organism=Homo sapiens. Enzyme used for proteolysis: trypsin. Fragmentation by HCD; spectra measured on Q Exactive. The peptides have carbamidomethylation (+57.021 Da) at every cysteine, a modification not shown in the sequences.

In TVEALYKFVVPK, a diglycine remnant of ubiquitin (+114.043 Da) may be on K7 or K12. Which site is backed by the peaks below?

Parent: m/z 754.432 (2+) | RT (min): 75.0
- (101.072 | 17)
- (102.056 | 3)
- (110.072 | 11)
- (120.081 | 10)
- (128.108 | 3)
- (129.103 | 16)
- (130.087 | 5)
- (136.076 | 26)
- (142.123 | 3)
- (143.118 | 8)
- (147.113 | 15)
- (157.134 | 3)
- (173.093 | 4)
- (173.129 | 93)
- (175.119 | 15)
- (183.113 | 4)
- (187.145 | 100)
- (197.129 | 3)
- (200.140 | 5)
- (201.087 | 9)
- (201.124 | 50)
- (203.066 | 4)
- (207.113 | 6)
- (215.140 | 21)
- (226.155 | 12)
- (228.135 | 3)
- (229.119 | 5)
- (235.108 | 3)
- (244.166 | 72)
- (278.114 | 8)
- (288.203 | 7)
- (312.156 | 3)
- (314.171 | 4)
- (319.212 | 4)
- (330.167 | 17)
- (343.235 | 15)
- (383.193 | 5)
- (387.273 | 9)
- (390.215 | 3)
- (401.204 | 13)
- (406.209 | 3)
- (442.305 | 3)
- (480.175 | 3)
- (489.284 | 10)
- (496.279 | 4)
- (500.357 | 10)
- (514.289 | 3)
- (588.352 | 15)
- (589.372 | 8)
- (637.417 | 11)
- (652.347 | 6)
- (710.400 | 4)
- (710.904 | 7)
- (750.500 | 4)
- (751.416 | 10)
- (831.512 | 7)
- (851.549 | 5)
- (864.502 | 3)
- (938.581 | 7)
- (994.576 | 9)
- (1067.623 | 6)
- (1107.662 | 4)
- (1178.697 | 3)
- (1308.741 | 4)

The observation of y1 at 147.113, y2 at 244.166 and y3 at 343.235 is consistent with K7 and inconsistent with K12. Modified at K7: TVEALYK[GG]FVVPK.

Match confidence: very strong, 99%
Fragment ions:
173.13,a2
244.17,y2
201.12,b2
136.08,Imm-Y
330.17,b3
129.10,y1-H2O
588.35,internal-K[GG]FVV
147.11,y1
343.24,y3
401.20,b4
226.16,y2-H2O
120.08,Imm-F
489.28,internal-K[GG]FV
994.58,y7
201.09,internal-EA
589.37,y5
831.51,y6
652.35,internal-YK[GG]FV
229.12,internal-VE
130.09,y1-NH3
383.19,b4-H2O
183.11,b2-H2O
1107.66,y8
496.28,b5-H2O
314.17,internal-EAL
173.09,internal-EA-CO
197.13,internal-VP
406.21,internal-YK[GG]
390.22,internal-K[GG]F
442.31,y4
312.16,b3-H2O
102.06,Imm-E
1178.70,y9
514.29,b5